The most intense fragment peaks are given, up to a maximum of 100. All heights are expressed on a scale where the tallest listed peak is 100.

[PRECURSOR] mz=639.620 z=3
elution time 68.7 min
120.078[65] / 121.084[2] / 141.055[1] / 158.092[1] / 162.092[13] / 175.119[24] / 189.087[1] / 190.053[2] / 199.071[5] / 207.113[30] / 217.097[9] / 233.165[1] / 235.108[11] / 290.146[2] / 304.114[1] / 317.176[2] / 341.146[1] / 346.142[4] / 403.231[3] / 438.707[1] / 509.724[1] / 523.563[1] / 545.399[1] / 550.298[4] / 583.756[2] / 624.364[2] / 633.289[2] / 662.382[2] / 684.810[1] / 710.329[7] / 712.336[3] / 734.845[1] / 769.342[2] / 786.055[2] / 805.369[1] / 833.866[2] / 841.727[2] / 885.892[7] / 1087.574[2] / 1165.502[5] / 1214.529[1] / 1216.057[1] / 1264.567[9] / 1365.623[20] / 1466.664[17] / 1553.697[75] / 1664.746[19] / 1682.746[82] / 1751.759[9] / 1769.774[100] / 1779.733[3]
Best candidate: none found

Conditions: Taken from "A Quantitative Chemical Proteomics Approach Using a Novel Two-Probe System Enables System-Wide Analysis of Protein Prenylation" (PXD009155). Organisms in this study: Homo sapiens and Mus musculus. Protease used: trypsin. Tandem mass spectra were obtained on Q Exactive.